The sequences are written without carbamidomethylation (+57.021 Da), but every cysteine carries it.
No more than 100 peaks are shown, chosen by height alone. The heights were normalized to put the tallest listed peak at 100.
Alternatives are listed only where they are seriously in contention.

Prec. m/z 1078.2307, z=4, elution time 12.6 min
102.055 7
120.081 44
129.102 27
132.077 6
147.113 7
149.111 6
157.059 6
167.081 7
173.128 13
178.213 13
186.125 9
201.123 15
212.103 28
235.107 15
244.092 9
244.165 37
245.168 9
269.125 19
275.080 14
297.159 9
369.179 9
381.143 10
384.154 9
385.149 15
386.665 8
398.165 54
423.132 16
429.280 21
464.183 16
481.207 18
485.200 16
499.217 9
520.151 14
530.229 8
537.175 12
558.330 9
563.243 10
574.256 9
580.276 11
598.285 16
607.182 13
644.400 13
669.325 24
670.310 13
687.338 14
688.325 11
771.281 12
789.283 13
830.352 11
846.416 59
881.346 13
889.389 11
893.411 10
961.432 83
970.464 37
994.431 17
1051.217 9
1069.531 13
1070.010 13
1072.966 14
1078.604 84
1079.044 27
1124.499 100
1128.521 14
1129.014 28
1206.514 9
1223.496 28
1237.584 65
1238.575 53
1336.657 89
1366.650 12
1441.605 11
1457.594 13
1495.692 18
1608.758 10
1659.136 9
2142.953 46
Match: ENSDKINCFDFSPNGETVISSSDDDSIVLYDCQEGKPK
Chance of being right: 0.90
Lower-ranked matches: none found
PTMs: only the fixed ones
Chemical formula: C181H277N47O71S2
Precursor mass error: -0.3 ppm
Share of listed intensity explained: 62%
Cleavages seen: 17 of 37
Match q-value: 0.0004
Observed mass: 4308.894 Da
Residues whose order the peaks leave open: E1-N2, S3-K5, N7-C8, F9-D10, F11-S12, P13-V18, S20-I27, C32-Q33, G35-K36
Marked peaks:
102.055  a1
120.081  immonium F
129.102  y1-H2O
147.113  y1
173.128  int. TV-CO
186.125  int. GK
201.123  int. TV
212.103  int. PN
235.107  int. FS
244.092  b2
244.165  y2
245.168  y2 13C
269.125  int. PNG
275.080  int. NC
398.165  int. PNGE
423.132  int. CFD
429.280  y4
481.207  b8++
499.217  int. PNGET
537.175  int. NCFD
558.330  y5
574.256  b5
598.285  int. PNGETV
669.325  b6-H2O
670.310  b6-NH3
687.338  b6
846.416  y7
961.432  y8
1124.499  y9
1128.521  y20++
1129.014  y20++ 13C
1206.514  b22-NH3++
1223.496  b10
1237.584  y10
1336.657  y11
1457.594  b12
2142.953  y19

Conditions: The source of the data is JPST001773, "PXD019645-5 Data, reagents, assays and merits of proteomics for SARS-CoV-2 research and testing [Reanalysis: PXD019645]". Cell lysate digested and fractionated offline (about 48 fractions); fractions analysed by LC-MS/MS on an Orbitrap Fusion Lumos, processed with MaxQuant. The digestion used trypsin. What were the spectra measured on? Orbitrap Fusion Lumos.